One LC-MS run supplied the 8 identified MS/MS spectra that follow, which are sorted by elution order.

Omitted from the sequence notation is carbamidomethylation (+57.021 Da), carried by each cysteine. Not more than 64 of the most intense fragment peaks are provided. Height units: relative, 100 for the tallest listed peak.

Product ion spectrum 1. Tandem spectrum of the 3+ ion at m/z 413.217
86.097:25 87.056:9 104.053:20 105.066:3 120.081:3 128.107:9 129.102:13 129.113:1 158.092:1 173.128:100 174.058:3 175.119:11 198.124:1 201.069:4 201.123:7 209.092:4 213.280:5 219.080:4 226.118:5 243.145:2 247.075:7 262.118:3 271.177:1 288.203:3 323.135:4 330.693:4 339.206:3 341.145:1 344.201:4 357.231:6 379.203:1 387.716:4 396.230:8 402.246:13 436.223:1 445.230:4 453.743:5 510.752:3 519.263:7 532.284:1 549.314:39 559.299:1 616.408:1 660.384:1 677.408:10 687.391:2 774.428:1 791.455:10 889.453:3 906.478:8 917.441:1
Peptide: SIMDNKFNIR, near certain, 99%
Share of listed intensity explained: 82%
From protein: Tr-type G domain-containing protein (DPMN_107685, A0A9D4K7C8)
Location: 11-20
Annotation:
86.097 25 imm L/I
87.056 9 imm N
104.053 20 imm M
105.066 3 ?
120.081 3 imm F
128.107 9 ?
129.102 13 ?
129.113 1 imm R
158.092 1 y(1)-NH3
173.128 100 a(2)
174.058 3 ?
175.119 11 y(1)
198.124 1 ?
201.069 4 ?
201.123 7 b(2)
209.092 4 ?
213.280 5 ?
219.080 4 internal-MD-CO
226.118 5 ?
243.145 2 internal-NK
247.075 7 internal-MD
262.118 3 internal-FN
271.177 1 y(2)-NH3
288.203 3 y(2)
323.135 4 ?
330.693 4 y(5)-NH3^2
339.206 3 y(5)^2
341.145 1 ?
344.201 4 ?
357.231 6 ?
379.203 1 ?
387.716 4 y(6)-NH3^2
396.230 8 y(6)^2
402.246 13 y(3)
436.223 1 ?
445.230 4 y(7)-NH3^2
453.743 5 y(7)^2
510.752 3 y(8)-NH3^2
519.263 7 y(8)^2
532.284 1 y(4)-NH3
549.314 39 y(4)
559.299 1 ?
616.408 1 ?
660.384 1 y(5)-NH3
677.408 10 y(5)
687.391 2 ?
774.428 1 y(6)-NH3
791.455 10 y(6)
889.453 3 y(7)-NH3
906.478 8 y(7)
917.441 1 ?

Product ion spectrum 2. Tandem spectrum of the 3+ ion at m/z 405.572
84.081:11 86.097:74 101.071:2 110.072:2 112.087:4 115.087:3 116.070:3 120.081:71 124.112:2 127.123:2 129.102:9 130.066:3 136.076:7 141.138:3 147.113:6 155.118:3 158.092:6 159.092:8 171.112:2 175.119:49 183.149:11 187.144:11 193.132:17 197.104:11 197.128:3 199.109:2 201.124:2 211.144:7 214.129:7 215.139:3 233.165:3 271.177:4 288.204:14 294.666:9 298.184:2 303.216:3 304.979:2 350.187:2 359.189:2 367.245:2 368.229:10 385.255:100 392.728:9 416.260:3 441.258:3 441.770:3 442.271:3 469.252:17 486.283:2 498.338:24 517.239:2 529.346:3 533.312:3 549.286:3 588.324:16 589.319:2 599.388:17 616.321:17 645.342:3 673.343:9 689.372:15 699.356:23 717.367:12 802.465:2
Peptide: GRPTGFTLPIR, near certain, 99%
Share of listed intensity explained: 80%
From protein: C-1-tetrahydrofolate synthase, cytoplasmic (DPMN_089028, A0A9D4KVM2)
Location: 800-810
Annotation:
84.081 11 ?
86.097 74 imm L/I
101.071 2 ?
110.072 2 ?
112.087 4 imm R-NH3
115.087 3 ?
116.070 3 ?
120.081 71 imm F
124.112 2 ?
127.123 2 ?
129.102 9 ?
130.066 3 ?
136.076 7 ?
141.138 3 ?
147.113 6 ?
155.118 3 ?
158.092 6 y(1)-NH3
159.092 8 ?
171.112 2 internal-PT-CO
175.119 49 y(1)
183.149 11 internal-LP-CO
187.144 11 internal-TL-CO
193.132 17 y(3)^2
197.104 11 b(2)-NH3
197.128 3 internal-TL-H2O
199.109 2 internal-PT
201.124 2 ?
211.144 7 internal-LP
214.129 7 b(2)
215.139 3 internal-TL
233.165 3 ?
271.177 4 y(2)-NH3
288.204 14 y(2)
294.666 9 ?
298.184 2 ?
303.216 3 ?
304.979 2 ?
350.187 2 b(7)-H2O^2
359.189 2 b(7)^2
367.245 2 y(3)-H2O
368.229 10 y(3)-NH3
385.255 100 y(3)
392.728 9 ?
416.260 3 ?
441.258 3 a(5)
441.770 3 ?
442.271 3 ?
469.252 17 b(5)
486.283 2 ?
498.338 24 y(4)
517.239 2 ?
529.346 3 ?
533.312 3 ?
549.286 3 ?
588.324 16 a(6)
589.319 2 ?
599.388 17 y(5)
616.321 17 b(6)
645.342 3 ?
673.343 9 ?
689.372 15 a(7)
699.356 23 b(7)-H2O
717.367 12 b(7)
802.465 2 ?

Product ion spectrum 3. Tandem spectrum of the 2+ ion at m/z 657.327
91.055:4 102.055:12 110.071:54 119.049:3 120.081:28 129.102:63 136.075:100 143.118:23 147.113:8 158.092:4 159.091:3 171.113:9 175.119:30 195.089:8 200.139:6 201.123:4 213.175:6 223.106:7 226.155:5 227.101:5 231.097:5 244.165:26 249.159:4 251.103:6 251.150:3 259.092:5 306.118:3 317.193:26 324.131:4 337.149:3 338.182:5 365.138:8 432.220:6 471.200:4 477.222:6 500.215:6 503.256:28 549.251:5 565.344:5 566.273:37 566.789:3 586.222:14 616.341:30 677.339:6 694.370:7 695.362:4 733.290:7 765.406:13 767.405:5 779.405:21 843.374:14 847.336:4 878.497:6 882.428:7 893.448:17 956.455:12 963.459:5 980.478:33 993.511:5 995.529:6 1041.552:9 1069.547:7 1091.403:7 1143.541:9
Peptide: GLYSNYIADAAR, near certain, 99%
Share of listed intensity explained: 43%
From protein: Endoglucanase (DPMN_065642, A0A9D3YWV0)
Location: 415-426
Annotation:
91.055 4 ?
102.055 12 ?
110.071 54 ?
119.049 3 ?
120.081 28 ?
129.102 63 ?
136.075 100 imm Y
143.118 23 a(2)
147.113 8 ?
158.092 4 y(1)-NH3
159.091 3 ?
171.113 9 b(2)
175.119 30 y(1)
195.089 8 ?
200.139 6 ?
201.123 4 ?
213.175 6 ?
223.106 7 internal-YS-CO
226.155 5 ?
227.101 5 ?
231.097 5 ?
244.165 26 ?
249.159 4 ?
251.103 6 internal-YS
251.150 3 ?
259.092 5 ?
306.118 3 ?
317.193 26 y(3)
324.131 4 ?
337.149 3 ?
338.182 5 ?
365.138 8 ?
432.220 6 y(4)
471.200 4 ?
477.222 6 ?
500.215 6 ?
503.256 28 y(5)
549.251 5 ?
565.344 5 ?
566.273 37 ?
566.789 3 ?
586.222 14 ?
616.341 30 y(6)
677.339 6 ?
694.370 7 ?
695.362 4 ?
733.290 7 ?
765.406 13 ?
767.405 5 ?
779.405 21 y(7)
843.374 14 ?
847.336 4 ?
878.497 6 ?
882.428 7 b(8)
893.448 17 y(8)
956.455 12 ?
963.459 5 y(9)-NH3
980.478 33 y(9)
993.511 5 ?
995.529 6 ?
1041.552 9 ?
1069.547 7 ?
1091.403 7 ?
1143.541 9 y(10)

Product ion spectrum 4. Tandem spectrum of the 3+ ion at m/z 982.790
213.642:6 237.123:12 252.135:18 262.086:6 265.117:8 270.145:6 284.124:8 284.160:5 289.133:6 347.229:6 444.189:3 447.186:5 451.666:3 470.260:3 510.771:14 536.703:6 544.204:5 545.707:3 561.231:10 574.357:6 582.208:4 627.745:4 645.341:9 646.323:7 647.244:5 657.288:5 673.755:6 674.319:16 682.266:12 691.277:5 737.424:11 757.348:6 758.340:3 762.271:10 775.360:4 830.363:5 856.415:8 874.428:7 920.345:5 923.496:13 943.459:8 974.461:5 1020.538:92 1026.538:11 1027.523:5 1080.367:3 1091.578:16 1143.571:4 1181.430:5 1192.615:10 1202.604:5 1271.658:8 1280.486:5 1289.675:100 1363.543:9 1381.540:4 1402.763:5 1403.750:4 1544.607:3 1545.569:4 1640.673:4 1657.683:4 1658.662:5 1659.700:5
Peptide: CKDNEDGTCTVTYLPTAPGEYNITVK, near certain, 99%
Share of listed intensity explained: 77%
From protein: Uncharacterized protein (DPMN_118122, A0A9D4JN80)
Location: 3107-3132
Annotation:
213.642 6 ?
237.123 12 internal-TY-CO
252.135 18 internal-PTA-H2O
262.086 6 internal-TC
265.117 8 internal-TY
270.145 6 internal-PTA
284.124 8 internal-PGE
284.160 5 ?
289.133 6 b(2)
347.229 6 y(3)
444.189 3 ?
447.186 5 internal-PGEY
451.666 3 b(8)-H2O^2
470.260 3 ?
510.771 14 y(9)^2
536.703 6 ?
544.204 5 ?
545.707 3 ?
561.231 10 internal-PGEYN
574.357 6 y(5)
582.208 4 b(10)-H2O^2
627.745 4 ?
645.341 9 y(12)^2
646.323 7 ?
647.244 5 b(5)
657.288 5 ?
673.755 6 ?
674.319 16 internal-PGEYNI
682.266 12 b(12)-H2O^2
691.277 5 b(12)^2
737.424 11 y(6)
757.348 6 ?
758.340 3 ?
762.271 10 b(6)
775.360 4 ?
830.363 5 ?
856.415 8 ?
874.428 7 ?
920.345 5 b(8)
923.496 13 y(8)
943.459 8 ?
974.461 5 ?
1020.538 92 y(9)
1026.538 11 ?
1027.523 5 ?
1080.367 3 b(9)
1091.578 16 y(10)
1143.571 4 ?
1181.430 5 b(10)
1192.615 10 y(11)
1202.604 5 ?
1271.658 8 y(12)-H2O
1280.486 5 b(11)
1289.675 100 y(12)
1363.543 9 b(12)-H2O
1381.540 4 b(12)
1402.763 5 y(13)
1403.750 4 ?
1544.607 3 b(13)
1545.569 4 ?
1640.673 4 b(14)-NH3
1657.683 4 b(14)
1658.662 5 ?
1659.700 5 ?

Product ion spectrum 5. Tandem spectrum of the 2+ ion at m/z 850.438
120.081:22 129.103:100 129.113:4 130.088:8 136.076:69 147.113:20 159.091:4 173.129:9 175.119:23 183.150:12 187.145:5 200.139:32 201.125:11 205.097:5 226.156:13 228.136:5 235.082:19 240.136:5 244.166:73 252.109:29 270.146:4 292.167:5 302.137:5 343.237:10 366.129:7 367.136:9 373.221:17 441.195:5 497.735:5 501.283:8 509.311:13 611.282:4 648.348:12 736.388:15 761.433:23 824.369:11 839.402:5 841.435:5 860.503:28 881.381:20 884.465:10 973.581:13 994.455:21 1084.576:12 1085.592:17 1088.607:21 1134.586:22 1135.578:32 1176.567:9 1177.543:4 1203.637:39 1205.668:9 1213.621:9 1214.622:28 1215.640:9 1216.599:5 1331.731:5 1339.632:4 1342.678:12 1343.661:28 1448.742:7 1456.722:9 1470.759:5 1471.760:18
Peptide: NHDETNLGILSYVPK, near certain, 99%
Share of listed intensity explained: 44%
From protein: RING-type E3 ubiquitin transferase (DPMN_004161, A0A9D4MPV5)
Location: 75-89
Annotation:
120.081 22 ?
129.103 100 y(1)-H2O
129.113 4 ?
130.088 8 y(1)-NH3
136.076 69 imm Y
147.113 20 y(1)
159.091 4 ?
173.129 9 ?
175.119 23 ?
183.150 12 ?
187.145 5 ?
200.139 32 ?
201.125 11 ?
205.097 5 ?
226.156 13 y(2)-H2O
228.136 5 ?
235.082 19 b(2)-NH3
240.136 5 ?
244.166 73 y(2)
252.109 29 b(2)
270.146 4 ?
292.167 5 ?
302.137 5 ?
343.237 10 y(3)
366.129 7 ?
367.136 9 b(3)
373.221 17 ?
441.195 5 b(8)^2
497.735 5 b(9)^2
501.283 8 ?
509.311 13 ?
611.282 4 ?
648.348 12 ?
736.388 15 ?
761.433 23 ?
824.369 11 b(7)
839.402 5 ?
841.435 5 precursor-H2O^2
860.503 28 ?
881.381 20 b(8)
884.465 10 ?
973.581 13 ?
994.455 21 b(9)
1084.576 12 ?
1085.592 17 ?
1088.607 21 ?
1134.586 22 ?
1135.578 32 ?
1176.567 9 b(11)-H2O
1177.543 4 b(11)-NH3
1203.637 39 ?
1205.668 9 ?
1213.621 9 ?
1214.622 28 ?
1215.640 9 ?
1216.599 5 ?
1331.731 5 ?
1339.632 4 b(12)-H2O
1342.678 12 ?
1343.661 28 ?
1448.742 7 y(13)
1456.722 9 b(13)
1470.759 5 ?
1471.760 18 ?
Apparently also in the isolation window: FGYKDDIVLFQPTR, charge 2, m/z 849.95; its peaks: 175.119 y(1), 205.097 b(2), 373.221 y(3), 501.283 y(4), 611.282 b(5), 648.348 y(5), 761.433 y(6), 839.402 b(7), 860.503 y(7), 973.581 y(8), 1088.607 y(9), 1203.637 y(10), 1331.731 y(11)

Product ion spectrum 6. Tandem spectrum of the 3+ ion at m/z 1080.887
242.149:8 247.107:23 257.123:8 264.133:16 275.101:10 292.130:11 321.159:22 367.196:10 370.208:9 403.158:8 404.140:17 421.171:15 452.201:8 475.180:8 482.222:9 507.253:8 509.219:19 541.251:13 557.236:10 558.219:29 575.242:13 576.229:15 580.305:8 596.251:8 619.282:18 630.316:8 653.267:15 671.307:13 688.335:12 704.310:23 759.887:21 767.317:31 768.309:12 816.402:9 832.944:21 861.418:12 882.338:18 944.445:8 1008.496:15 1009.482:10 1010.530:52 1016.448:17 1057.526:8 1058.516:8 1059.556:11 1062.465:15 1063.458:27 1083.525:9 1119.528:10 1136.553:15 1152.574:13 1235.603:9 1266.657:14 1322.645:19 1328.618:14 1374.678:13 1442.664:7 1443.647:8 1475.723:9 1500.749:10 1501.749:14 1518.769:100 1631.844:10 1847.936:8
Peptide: QYEATIQQITAFNTLPVSVQFNKHDGYK, very likely, 90%
Share of listed intensity explained: 46%
From protein: Sushi domain-containing protein (DPMN_100300, A0A9D4LH93)
Location: 383-410
Annotation:
242.149 8 internal-IQ
247.107 23 ?
257.123 8 internal-QQ
264.133 16 a(2)
275.101 10 b(2)-NH3
292.130 11 b(2)
321.159 22 ?
367.196 10 y(3)
370.208 9 internal-IQQ
403.158 8 b(3)-H2O
404.140 17 b(3)-NH3
421.171 15 b(3)
452.201 8 ?
475.180 8 b(4)-NH3
482.222 9 y(4)
507.253 8 ?
509.219 19 ?
541.251 13 ?
557.236 10 ?
558.219 29 ?
575.242 13 b(5)-H2O
576.229 15 b(5)-NH3
580.305 8 ?
596.251 8 ?
619.282 18 y(5)
630.316 8 ?
653.267 15 ?
671.307 13 ?
688.335 12 b(6)-H2O
704.310 23 ?
759.887 21 y(13)^2
767.317 31 ?
768.309 12 ?
816.402 9 ?
832.944 21 ?
861.418 12 y(7)
882.338 18 ?
944.445 8 b(8)-H2O
1008.496 15 y(8)
1009.482 10 ?
1010.530 52 ?
1016.448 17 ?
1057.526 8 b(9)-H2O
1058.516 8 b(9)-NH3
1059.556 11 ?
1062.465 15 ?
1063.458 27 ?
1083.525 9 ?
1119.528 10 y(9)-NH3
1136.553 15 y(9)
1152.574 13 ?
1235.603 9 y(10)
1266.657 14 ?
1322.645 19 y(11)
1328.618 14 ?
1374.678 13 ?
1442.664 7 ?
1443.647 8 ?
1475.723 9 ?
1500.749 10 y(13)-H2O
1501.749 14 y(13)-NH3
1518.769 100 y(13)
1631.844 10 y(14)
1847.936 8 ?

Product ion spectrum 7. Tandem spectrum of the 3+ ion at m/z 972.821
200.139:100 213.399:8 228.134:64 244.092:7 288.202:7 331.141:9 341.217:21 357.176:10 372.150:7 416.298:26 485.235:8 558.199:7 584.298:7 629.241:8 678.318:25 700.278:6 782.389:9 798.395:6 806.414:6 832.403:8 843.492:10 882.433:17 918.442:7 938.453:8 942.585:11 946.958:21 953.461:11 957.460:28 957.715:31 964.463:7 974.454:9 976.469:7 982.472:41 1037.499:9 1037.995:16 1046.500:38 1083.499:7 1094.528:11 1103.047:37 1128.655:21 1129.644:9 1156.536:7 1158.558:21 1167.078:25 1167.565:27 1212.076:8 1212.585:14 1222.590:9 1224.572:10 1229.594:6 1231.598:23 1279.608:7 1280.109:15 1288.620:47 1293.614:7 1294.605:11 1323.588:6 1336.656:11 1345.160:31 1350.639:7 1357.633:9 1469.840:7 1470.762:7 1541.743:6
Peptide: NILNEQLQAEAEMVEEARETSDRLK, very likely, 90%
Share of listed intensity explained: 63%
From protein: Myosin motor domain-containing protein (DPMN_026642, A0A9D4RDQ0)
Location: 783-807
Annotation:
200.139 100 a(2)
213.399 8 ?
228.134 64 b(2)
244.092 7 internal-NE
288.202 7 ?
331.141 9 ?
341.217 21 b(3)
357.176 10 internal-LNE
372.150 7 internal-NEQ
416.298 26 y(3)
485.235 8 internal-LNEQ
558.199 7 ?
584.298 7 b(5)
629.241 8 ?
678.318 25 ?
700.278 6 ?
782.389 9 y(13)^2
798.395 6 ?
806.414 6 ?
832.403 8 ?
843.492 10 ?
882.433 17 y(15)^2
918.442 7 ?
938.453 8 y(16)-NH3^2
942.585 11 ?
946.958 21 y(16)^2
953.461 11 ?
957.460 28 ?
957.715 31 ?
964.463 7 ?
974.454 9 ?
976.469 7 ?
982.472 41 y(17)^2
1037.499 9 y(18)-H2O^2
1037.995 16 y(18)-NH3^2
1046.500 38 y(18)^2
1083.499 7 ?
1094.528 11 y(19)-NH3^2
1103.047 37 y(19)^2
1128.655 21 ?
1129.644 9 ?
1156.536 7 ?
1158.558 21 y(20)-NH3^2
1167.078 25 y(20)^2
1167.565 27 ?
1212.076 8 ?
1212.585 14 ?
1222.590 9 y(21)-H2O^2
1224.572 10 ?
1229.594 6 ?
1231.598 23 y(21)^2
1279.608 7 y(22)-H2O^2
1280.109 15 y(22)-NH3^2
1288.620 47 y(22)^2
1293.614 7 ?
1294.605 11 ?
1323.588 6 ?
1336.656 11 b(12)-NH3
1345.160 31 y(23)^2
1350.639 7 ?
1357.633 9 ?
1469.840 7 ?
1470.762 7 ?
1541.743 6 ?

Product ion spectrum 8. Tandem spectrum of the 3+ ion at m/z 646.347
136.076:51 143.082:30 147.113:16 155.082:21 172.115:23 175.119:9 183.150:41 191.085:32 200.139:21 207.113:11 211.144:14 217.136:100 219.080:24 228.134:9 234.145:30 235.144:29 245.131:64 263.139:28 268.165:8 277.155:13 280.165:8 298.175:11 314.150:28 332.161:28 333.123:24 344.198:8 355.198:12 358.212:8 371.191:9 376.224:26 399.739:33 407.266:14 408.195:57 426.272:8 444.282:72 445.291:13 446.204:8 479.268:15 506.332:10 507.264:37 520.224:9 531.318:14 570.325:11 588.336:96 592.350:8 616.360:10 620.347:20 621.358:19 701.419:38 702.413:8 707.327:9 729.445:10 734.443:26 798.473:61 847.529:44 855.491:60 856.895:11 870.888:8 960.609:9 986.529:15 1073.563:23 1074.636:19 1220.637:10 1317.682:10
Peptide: MLYVIPFSMGPIGSPLSK, near certain, 99%
Share of listed intensity explained: 73%
From protein: phosphoenolpyruvate carboxykinase (GTP) (DPMN_174514, A0A9D4E6I1)
Location: 156-173
Annotation:
136.076 51 imm Y
143.082 30 ?
147.113 16 y(1)
155.082 21 internal-GP
172.115 23 ?
175.119 9 ?
183.150 41 internal-IP-CO
191.085 32 ?
200.139 21 ?
207.113 11 ?
211.144 14 internal-IP
217.136 100 a(2)
219.080 24 ?
228.134 9 ?
234.145 30 y(2)
235.144 29 internal-YV-CO
245.131 64 b(2)
263.139 28 internal-YV
268.165 8 internal-GPI
277.155 13 internal-LY
280.165 8 internal-SPL-H2O
298.175 11 internal-SPL
314.150 28 internal-PFS-H2O
332.161 28 internal-PFS
333.123 24 ?
344.198 8 ?
355.198 12 internal-PIGS
358.212 8 internal-IPF
371.191 9 ?
376.224 26 internal-LYV
399.739 33 y(8)^2
407.266 14 ?
408.195 57 b(3)
426.272 8 y(4)-H2O
444.282 72 y(4)
445.291 13 ?
446.204 8 ?
479.268 15 a(4)
506.332 10 ?
507.264 37 b(4)
520.224 9 internal-PFSMG
531.318 14 y(5)
570.325 11 y(6)-H2O
588.336 96 y(6)
592.350 8 a(5)
616.360 10 ?
620.347 20 b(5)
621.358 19 ?
701.419 38 y(7)
702.413 8 ?
707.327 9 ?
729.445 10 ?
734.443 26 ?
798.473 61 y(8)
847.529 44 ?
855.491 60 y(9)
856.895 11 ?
870.888 8 ?
960.609 9 ?
986.529 15 y(10)
1073.563 23 y(11)
1074.636 19 ?
1220.637 10 y(12)
1317.682 10 y(13)
Apparently also in the isolation window: SMNILIDVFLK, charge 2, m/z 646.87; its peaks: 219.080 b(2), 333.123 b(3), 407.266 y(3), 446.204 b(4), 506.332 y(4), 621.358 y(5), 734.443 y(6), 847.529 y(7), 960.609 y(8)

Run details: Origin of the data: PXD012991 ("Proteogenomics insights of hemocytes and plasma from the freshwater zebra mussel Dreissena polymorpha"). Species: Dreissena polymorpha. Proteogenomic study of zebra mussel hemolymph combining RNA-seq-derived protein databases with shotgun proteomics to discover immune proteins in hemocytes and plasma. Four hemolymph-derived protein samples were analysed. The protein sample was treated with trypsin for digestion. The instrument in this experiment was Q Exactive.